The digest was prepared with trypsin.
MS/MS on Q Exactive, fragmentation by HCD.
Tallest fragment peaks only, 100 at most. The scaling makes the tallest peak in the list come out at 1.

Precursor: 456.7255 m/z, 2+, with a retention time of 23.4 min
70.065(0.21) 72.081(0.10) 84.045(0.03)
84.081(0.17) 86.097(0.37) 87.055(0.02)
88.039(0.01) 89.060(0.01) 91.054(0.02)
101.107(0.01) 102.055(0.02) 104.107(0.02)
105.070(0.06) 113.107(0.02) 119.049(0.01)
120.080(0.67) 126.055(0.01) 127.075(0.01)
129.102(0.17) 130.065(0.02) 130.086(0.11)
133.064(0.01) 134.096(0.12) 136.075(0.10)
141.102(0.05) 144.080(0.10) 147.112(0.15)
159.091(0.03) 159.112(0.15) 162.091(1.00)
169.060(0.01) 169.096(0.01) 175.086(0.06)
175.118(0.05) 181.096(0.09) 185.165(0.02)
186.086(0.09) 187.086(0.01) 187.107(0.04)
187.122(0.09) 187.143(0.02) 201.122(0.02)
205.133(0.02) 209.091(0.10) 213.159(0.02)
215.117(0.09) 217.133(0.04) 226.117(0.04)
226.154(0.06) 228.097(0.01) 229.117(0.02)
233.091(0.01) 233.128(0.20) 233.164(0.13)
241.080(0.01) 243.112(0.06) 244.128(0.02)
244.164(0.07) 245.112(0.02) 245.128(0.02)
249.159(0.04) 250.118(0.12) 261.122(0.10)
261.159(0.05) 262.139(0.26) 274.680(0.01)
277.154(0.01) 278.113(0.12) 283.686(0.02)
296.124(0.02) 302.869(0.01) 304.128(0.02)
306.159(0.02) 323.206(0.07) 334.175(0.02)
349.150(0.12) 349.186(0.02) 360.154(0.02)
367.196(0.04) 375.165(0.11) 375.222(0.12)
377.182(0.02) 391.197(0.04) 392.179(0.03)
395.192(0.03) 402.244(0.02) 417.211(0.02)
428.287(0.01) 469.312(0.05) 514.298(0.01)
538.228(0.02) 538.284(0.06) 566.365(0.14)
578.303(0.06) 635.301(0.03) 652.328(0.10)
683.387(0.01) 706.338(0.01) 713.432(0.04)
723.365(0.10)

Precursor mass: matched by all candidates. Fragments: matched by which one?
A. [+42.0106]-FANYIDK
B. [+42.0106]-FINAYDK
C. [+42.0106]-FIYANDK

[+42.0106]-FANYIDK, choice A.

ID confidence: high, 90%
Peak annotations:
84.081  imm(K-NH3)
86.097  imm(L/I)
87.055  imm(N)
88.039  imm(D)
101.107  imm(K)
120.080  imm(F)
129.102  y1-H2O
130.086  y1-NH3
136.075  imm(Y)
147.112  y1
162.091  a1
186.086  AN internal
201.122  ID-CO internal
229.117  ID internal
233.128  a2
243.112  b2-H2O
244.128  y2-H2O
245.112  y2-NH3
249.159  YI-CO internal
250.118  NY-CO internal
261.122  b2
262.139  y2
277.154  YI internal
278.113  NY internal
349.150  ANY internal
375.165  b3
375.222  y3
391.197  NYI internal
392.179  YID internal
538.228  b4
538.284  y4
635.301  y5-NH3
652.328  y5
706.338  y6-NH3
723.365  y6